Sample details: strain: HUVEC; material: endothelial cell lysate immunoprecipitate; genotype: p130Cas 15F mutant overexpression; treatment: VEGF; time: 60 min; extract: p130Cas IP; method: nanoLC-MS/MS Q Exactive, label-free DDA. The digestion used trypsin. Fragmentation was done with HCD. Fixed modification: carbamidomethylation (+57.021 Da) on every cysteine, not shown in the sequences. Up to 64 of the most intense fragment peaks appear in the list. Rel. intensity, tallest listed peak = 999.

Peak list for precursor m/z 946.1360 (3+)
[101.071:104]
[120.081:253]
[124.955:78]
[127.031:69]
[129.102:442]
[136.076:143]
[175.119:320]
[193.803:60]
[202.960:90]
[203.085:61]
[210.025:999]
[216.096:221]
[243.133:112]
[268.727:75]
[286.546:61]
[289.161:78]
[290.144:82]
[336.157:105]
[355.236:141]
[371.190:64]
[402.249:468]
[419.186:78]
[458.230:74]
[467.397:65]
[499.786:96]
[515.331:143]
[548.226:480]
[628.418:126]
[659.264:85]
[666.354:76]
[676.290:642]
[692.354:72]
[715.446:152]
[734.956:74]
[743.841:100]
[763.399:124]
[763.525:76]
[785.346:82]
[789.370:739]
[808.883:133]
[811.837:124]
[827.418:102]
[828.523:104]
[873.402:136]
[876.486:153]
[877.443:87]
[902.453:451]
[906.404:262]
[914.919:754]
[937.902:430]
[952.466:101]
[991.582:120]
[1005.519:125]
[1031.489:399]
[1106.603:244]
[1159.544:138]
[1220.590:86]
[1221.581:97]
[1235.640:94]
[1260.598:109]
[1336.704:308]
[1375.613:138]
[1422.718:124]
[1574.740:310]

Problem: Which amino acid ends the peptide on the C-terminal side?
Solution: The residue is arginine (R).

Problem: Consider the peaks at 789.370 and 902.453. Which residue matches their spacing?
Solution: With a residue mass of 113.084, leucine or isoleucine (L/I) matches the gap of 113.083.

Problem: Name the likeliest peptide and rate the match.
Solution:
- LTKDFSALESQLQDTQELLQEEN[Deamidated]R, probability 0.99

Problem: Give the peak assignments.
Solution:
y6	789.370
y5	676.290
y4	548.226
y7	902.453
y8	1031.489
y1	175.119
immonium F	120.081
b8	876.486
y9	1159.544
y11	1375.613
y13++	808.883
b9	1005.519
b7	763.399
y10	1260.598
immonium Q	101.071
y12-NH3++	743.841
b11	1220.590
y5-NH3	659.264
y2	290.144
y3	419.186
b6	692.354
internal QEL	371.190

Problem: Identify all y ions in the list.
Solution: y1, y2, y3, y4, y5, y6, y7, y8, y9, y10, y11 and y13.

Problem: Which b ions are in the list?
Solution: b6, b7, b8, b9 and b11.

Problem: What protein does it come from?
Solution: Myosin-9 (MYH9, P35579), residues 1299 to 1322.